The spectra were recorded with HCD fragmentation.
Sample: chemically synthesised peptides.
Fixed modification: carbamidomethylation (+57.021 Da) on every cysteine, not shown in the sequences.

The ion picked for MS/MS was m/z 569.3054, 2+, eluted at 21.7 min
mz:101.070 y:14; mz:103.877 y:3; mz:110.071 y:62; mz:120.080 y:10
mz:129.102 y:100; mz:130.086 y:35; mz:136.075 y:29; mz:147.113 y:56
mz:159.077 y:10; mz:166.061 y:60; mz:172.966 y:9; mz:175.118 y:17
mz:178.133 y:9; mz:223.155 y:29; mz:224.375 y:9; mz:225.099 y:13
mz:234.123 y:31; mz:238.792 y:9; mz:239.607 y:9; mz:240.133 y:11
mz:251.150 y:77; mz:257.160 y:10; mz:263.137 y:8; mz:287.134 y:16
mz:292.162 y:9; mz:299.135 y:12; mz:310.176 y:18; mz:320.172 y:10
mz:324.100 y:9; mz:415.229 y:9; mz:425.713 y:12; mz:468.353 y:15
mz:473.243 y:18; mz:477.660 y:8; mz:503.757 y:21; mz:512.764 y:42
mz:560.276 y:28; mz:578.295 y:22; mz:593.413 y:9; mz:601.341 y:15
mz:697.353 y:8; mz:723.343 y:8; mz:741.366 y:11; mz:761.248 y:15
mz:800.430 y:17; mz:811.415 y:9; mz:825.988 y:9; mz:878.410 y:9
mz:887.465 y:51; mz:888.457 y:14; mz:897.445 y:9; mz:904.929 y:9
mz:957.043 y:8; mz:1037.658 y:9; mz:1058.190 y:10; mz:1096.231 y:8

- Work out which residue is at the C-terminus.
  The residue is lysine (K).

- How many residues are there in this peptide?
  The peptide has 9 residues.

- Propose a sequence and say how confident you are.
  #1 IHSAQKYYK	0.99

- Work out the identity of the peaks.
  - 101.070: immonium Q
- 110.071: immonium H
- 129.102: y1-H2O
- 130.086: y1-NH3
- 136.075: immonium Y
- 147.113: y1
- 159.077: int SA
- 223.155: a2
- 225.099: int HS
- 251.150: b2
- 257.160: int QK
- 287.134: int SAQ
- 310.176: y2
- 320.172: b3-H2O
- 415.229: int SAQK
- 473.243: y3
- 503.757: y8-H2O^2
- 512.764: y8^2
- 800.430: y6
- 811.415: b7-NH3
- 887.465: y7